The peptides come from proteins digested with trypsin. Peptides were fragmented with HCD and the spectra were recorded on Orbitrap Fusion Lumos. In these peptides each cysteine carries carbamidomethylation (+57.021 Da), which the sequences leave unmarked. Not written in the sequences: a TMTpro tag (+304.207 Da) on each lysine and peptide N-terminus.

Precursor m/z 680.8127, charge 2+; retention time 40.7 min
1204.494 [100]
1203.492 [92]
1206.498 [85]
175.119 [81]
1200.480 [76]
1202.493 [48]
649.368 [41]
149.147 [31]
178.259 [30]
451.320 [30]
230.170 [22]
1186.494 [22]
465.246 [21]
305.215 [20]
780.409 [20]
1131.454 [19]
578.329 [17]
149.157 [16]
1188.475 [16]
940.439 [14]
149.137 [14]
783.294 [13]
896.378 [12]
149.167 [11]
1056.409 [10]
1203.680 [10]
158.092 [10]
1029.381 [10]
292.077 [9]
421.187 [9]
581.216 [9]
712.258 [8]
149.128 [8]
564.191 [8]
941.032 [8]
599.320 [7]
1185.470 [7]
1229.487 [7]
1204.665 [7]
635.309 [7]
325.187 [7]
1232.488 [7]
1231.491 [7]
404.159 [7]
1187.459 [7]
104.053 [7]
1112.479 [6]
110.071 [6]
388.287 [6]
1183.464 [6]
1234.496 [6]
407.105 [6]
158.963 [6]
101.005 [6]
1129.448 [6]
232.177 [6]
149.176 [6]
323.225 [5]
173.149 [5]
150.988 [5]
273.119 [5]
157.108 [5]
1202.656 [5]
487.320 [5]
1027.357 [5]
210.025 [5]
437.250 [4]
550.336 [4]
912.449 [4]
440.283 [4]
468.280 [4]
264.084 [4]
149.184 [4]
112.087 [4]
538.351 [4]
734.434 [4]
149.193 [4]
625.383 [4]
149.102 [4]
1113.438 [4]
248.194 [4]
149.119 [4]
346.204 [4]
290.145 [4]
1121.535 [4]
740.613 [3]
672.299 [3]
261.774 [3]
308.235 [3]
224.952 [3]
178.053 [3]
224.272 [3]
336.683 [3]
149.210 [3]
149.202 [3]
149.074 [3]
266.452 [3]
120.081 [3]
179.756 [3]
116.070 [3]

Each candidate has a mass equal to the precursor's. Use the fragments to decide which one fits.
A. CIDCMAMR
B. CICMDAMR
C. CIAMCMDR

Answer: C
A count of matched b and y ions gives 6 for A, 6 for B and 13 for C.

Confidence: very strong
Labelled peaks: 104.053 immonium M, 112.087 immonium R-NH3, 157.108 y1-H2O, 158.092 y1-NH3, 175.119 y1, 273.119 y2-NH3, 290.145 y2, 305.215 whole tag, 404.159 y3-NH3, 407.105 int. CMD, 421.187 y3, 437.250 a1, 465.246 b1, 550.336 a2, 564.191 y4-NH3, 578.329 b2, 581.216 y4, 649.368 b3, 672.299 prec-NH3 2+, 712.258 y5, 780.409 b4, 783.294 y6, 896.378 y7, 912.449 a5, 940.439 b5, 1186.494 b7